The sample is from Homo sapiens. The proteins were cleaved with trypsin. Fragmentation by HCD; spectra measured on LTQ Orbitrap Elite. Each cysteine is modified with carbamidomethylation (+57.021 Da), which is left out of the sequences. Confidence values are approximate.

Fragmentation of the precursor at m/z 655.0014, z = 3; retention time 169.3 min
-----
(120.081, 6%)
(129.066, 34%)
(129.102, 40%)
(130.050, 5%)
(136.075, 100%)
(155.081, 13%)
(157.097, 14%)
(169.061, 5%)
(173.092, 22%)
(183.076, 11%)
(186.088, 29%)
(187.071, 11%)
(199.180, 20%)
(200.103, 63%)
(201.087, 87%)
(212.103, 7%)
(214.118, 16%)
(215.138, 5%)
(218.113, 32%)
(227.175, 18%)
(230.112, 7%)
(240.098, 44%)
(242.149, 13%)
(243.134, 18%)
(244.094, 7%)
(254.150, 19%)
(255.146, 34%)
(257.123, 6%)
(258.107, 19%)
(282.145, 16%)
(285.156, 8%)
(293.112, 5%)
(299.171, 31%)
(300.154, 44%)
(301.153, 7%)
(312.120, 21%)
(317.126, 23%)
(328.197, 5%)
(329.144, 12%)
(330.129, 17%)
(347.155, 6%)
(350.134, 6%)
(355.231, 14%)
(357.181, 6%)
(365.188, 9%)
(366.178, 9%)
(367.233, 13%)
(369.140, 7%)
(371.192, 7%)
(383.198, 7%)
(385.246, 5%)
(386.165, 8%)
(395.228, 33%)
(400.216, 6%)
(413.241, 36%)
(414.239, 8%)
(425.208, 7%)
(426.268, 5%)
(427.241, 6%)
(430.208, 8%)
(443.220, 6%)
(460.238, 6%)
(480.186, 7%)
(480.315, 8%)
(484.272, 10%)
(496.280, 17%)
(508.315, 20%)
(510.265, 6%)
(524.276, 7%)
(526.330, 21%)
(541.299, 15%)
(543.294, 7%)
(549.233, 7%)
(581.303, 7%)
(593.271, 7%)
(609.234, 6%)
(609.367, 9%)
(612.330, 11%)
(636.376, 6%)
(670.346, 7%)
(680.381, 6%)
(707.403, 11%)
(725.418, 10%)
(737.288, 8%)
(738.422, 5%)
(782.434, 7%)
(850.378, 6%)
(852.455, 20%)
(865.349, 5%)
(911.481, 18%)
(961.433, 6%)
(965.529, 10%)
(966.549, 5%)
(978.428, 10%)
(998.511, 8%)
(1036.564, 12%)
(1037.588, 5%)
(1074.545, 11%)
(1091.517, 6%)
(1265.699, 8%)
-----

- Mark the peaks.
  imm(Y) at 136.075 | b2 at 201.087 | y2-H2O at 200.103 | internal AGE-H2O at 240.098 | b3 at 300.154 | b4 at 413.241 | b4-H2O at 395.228 | y2 at 218.113 | internal GQL at 299.171 | internal MGQ at 317.126 | a2 at 173.092 | b5-H2O at 508.315 | internal AGE at 258.107 | b9 at 911.481 | y3-NH3 at 330.129 | b3-H2O at 282.145 | internal LIQ at 355.231 | y3-H2O at 329.144 | b2-H2O at 183.076 | b7-H2O at 707.403 | b10 at 1074.545 | internal QLLE at 484.272 | b7 at 725.418 | internal MGQL at 430.208 | internal QAGE at 386.165 | internal LEQ at 371.192 | b8 at 782.434 | y3 at 347.155 | internal QAG at 257.123 | internal GEY at 350.134 | b6-H2O at 636.376 | y4 at 460.238 | internal LIQA at 426.268 | a4 at 385.246

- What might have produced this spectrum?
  {"EAVLIQAGEYMGQLLEQA": 0.99}

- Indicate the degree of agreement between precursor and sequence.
  The theoretical m/z is 654.9996, which gives an error of +2.8 ppm.